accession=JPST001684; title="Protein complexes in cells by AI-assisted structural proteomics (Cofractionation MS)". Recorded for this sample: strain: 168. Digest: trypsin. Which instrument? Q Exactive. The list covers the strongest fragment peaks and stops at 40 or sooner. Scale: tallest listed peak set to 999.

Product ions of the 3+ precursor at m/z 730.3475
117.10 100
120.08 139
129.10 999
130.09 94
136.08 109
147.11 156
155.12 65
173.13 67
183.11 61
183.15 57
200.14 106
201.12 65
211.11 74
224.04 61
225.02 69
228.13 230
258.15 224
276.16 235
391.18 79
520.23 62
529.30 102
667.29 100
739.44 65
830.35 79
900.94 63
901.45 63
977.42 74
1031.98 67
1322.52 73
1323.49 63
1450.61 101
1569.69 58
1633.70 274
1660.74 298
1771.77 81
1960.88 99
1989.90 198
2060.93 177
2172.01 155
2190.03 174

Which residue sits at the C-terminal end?
K = lysine.

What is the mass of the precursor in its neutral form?
From (m/z − 1.00728) × 3 we get 2188.021 Da.

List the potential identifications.
KATVEPLKDDDFYFEDEK - very strong, 99%

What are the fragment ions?
147.11 y(1), 276.16 y(2), 391.18 y(3), 520.23 y(4), 667.29 y(5), 830.35 y(6), 977.42 y(7), 1322.52 y(10), 1450.61 y(11), 1660.74 y(13), 1989.90 y(16), 2060.93 y(17), 200.14 b(2), 529.30 b(5), 739.44 b(7), 129.10 y(1)-H2O, 130.09 y(1)-NH3, 258.15 y(2)-H2O, 1771.77 y(14)-H2O, 183.11 b(2)-NH3, 173.13 internal TV-CO, 201.12 internal TV, 120.08 imm. F, 136.08 imm. Y

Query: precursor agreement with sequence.
The mass error is -0.2 ppm, as the calculated m/z is 730.3477.